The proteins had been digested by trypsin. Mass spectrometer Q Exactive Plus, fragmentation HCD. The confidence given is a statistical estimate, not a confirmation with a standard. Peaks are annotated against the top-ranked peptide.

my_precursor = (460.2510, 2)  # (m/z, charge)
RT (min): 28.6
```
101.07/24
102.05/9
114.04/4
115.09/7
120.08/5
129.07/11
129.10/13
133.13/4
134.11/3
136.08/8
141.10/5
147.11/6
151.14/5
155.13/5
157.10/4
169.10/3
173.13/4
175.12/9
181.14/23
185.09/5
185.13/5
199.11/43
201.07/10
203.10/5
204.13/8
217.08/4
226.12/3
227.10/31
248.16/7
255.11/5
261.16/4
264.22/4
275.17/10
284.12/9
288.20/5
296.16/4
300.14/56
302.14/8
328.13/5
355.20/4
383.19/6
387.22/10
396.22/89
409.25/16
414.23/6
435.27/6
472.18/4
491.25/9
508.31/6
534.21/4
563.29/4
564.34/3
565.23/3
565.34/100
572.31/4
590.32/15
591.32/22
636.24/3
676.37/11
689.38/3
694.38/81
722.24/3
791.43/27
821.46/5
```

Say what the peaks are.
- 101.07: a2
- 102.05: immonium E
- 129.07: b2
- 129.10: internal-GV-28
- 141.10: internal-AP-28
- 157.10: internal-GV
- 169.10: internal-AP
- 181.14: y1
- 199.11: internal-PE-28
- 226.12: b3
- 227.10: internal-PE
- 284.12: internal-PEG
- 296.16: y2
- 383.19: internal-PEGV
- 387.22: y7-18^2
- 396.22: y7^2
- 409.25: y3
- 508.31: y4
- 565.34: y5
- 676.37: y6-18
- 694.38: y6
- 791.43: y7

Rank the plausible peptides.
GAPEGVIDR[+6.0201]
Match confidence: confident, 99%

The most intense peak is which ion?
For m/z 565.34, the assignment is y5: the last 5 residues (GVIDR), charge 1+.

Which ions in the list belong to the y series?
y1, y2, y3, y4, y5, y6 and y7.